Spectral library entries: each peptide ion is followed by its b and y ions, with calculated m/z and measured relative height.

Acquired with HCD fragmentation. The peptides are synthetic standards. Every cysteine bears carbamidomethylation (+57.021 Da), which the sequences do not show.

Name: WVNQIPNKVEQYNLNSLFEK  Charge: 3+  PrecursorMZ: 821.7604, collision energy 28
- [911.9703, 100] y15++
- [1089.5631, 55] y18++
- [968.5124, 26] y16++
- [286.1550, 21] b2+
- [641.3406, 19] b5+
- [964.5098, 15] y8+
- [737.3828, 14] y6+
- [147.1128, 13] y1+
- [1127.5731, 13] y9+
- [528.2565, 12] b4+
- [850.4669, 10] y7+
- [400.1979, 10] b3+
- [1384.6743, 10] y11+
- [423.2238, 9] y3+
- [1032.5416, 9] y17++
- [623.3399, 8] y5+
- [1139.0973, 8] y19++
- [1255.6317, 8] y10+
- [806.4225, 7] y13++
- [276.1554, 4] y2+
- [668.8541, 3] b11++
- [807.4072, 3] b13++
- [1483.7427, 3] y12+
- [738.3933, 3] b6+

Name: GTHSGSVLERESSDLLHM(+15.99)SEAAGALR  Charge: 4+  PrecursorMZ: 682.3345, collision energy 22
- [811.0676, 100] y23+++
- [651.6425, 69] b18+++
- [782.0569, 56] y22+++
- [663.3216, 54] y18+++
- [721.8290, 46] b14++
- [602.6307, 39] b17+++
- [664.3155, 39] b13++
- [529.7560, 32] y10++
- [723.6674, 31] b20+++
- [296.1353, 30] b3+
- [774.4105, 28] y8+
- [921.4459, 25] y9+
- [834.9130, 23] b16++
- [383.1674, 21] b4+
- [771.0255, 18] b22+++
- [856.7539, 17] y24+++
- [680.6532, 17] b19+++
- [620.3074, 17] y17+++
- [701.0162, 13] y19+++
- [414.2021, 13] b12+++
- [416.2616, 13] y4+
- [175.1190, 12] y1+
- [558.3358, 11] y6+
- [461.2266, 10] y9++
- [487.2987, 10] y5+
- [568.2737, 8] y16+++

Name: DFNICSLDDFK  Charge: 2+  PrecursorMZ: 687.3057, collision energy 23
- [884.3818, 100] y7+
- [377.1456, 52] b3+
- [724.3512, 28] y6+
- [997.4659, 28] y8+
- [490.2296, 26] b4+
- [1111.5088, 25] y9+
- [263.1026, 22] b2+
- [556.2581, 21] y9++
- [524.2351, 11] y4+
- [294.1812, 9] y2+
- [637.3192, 6] y5+
- [650.2603, 6] b5+
- [409.2082, 6] y3+
- [147.1128, 5] y1+
- [629.7922, 3] y10++
- [850.3763, 2] b7+
- [1080.4303, 1] b9+
- [737.2923, 1] b6+
- [965.4033, 1] b8+
- [499.2366, 1] y8++
- [1227.4987, 1] b10+
- [442.6945, 1] y7++

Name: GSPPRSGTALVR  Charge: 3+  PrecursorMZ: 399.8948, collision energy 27
- [527.3118, 100] y10++
- [478.7854, 54] y9++
- [352.2085, 24] y7++
- [145.0608, 7] b2+
- [175.1190, 3] y1+
- [430.2591, 2] y8++
- [387.2714, 2] y3+
- [458.3085, 2] y4+
- [274.1874, 1] y2+
- [703.4097, 1] y7+
- [616.3777, 1] y6+
- [559.3562, 1] y5+
- [194.1394, 1] y3++
- [495.2674, 1] b5+
- [248.1373, 1] b5++
- [570.8278, 1] y11++
- [242.1135, 1] b3+

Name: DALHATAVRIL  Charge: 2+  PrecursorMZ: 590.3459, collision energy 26
- [440.7718, 100] y8++
- [743.4774, 63] y7+
- [672.4403, 42] y6+
- [437.2143, 36] b4+
- [508.2514, 25] b5+
- [497.3138, 21] y9++
- [880.5363, 20] y8+
- [524.7985, 17] b10++
- [468.2565, 16] b9++
- [532.8324, 15] y10++
- [571.3926, 13] y5+
- [500.3555, 7] y4+
- [609.2991, 7] b6+
- [401.2871, 7] y3+
- [187.0713, 6] b2+
- [680.3362, 4] b7+
- [779.4046, 3] b8+
- [300.1554, 3] b3+
- [245.1860, 1] y2+
- [993.6204, 1] y9+
- [132.1019, 1] y1+
- [935.5057, 1] b9+

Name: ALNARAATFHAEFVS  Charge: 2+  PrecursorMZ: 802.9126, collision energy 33
- [627.3229, 100] b12++
- [527.2831, 48] b10++
- [562.8016, 42] b11++
- [916.4999, 36] b9+
- [700.8571, 32] b13++
- [1053.5588, 8] b10+
- [769.4315, 6] b8+
- [750.3913, 5] b14++
- [668.3839, 3] b7+
- [618.3120, 2] y11++
- [1124.5959, 2] b11+
- [689.3253, 2] y6+
- [185.1284, 2] b2+
- [1253.6385, 2] b12+
- [526.3096, 2] b5+
- [205.1183, 1] y2+
- [299.1714, 1] b3+
- [385.2194, 1] b8++
- [1420.6968, 1] y13+
- [370.2085, 1] b4+
- [597.3467, 1] b6+